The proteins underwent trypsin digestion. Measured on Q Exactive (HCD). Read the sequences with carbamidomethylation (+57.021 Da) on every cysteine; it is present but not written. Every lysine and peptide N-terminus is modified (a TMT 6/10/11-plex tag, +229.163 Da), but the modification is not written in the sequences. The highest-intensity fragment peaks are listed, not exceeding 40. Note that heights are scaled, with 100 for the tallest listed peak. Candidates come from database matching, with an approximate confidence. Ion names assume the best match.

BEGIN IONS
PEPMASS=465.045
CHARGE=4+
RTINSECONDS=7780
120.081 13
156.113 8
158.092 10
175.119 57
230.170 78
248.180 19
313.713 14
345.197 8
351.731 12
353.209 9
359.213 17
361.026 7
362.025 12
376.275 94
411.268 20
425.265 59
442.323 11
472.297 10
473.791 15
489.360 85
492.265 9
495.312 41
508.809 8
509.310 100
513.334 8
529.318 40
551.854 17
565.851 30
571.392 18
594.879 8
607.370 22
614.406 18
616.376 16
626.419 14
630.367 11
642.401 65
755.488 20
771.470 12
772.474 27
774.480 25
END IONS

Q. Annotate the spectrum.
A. 376.28 y1, 489.36 y2, 626.42 y3, 313.71 y3 2+, 345.20 b1, 351.73 b2 2+, 425.27 b3 2+, 473.79 b4 2+, 509.31 b5 2+, 565.85 b6 2+, 616.38 b7 2+, 607.37 b7-H2O 2+, 120.08 imm. F, 230.17 whole tag

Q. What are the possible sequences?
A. DKFPAITHLK
ID confidence: 0.99

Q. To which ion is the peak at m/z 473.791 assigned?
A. m/z 473.791 is assigned as b4 2+, that is, the first 4 residues (DKFP), charge 2+.

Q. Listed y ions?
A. y1, y2 and y3.

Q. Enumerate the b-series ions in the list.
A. b1, b2, b3, b4, b5, b6 and b7.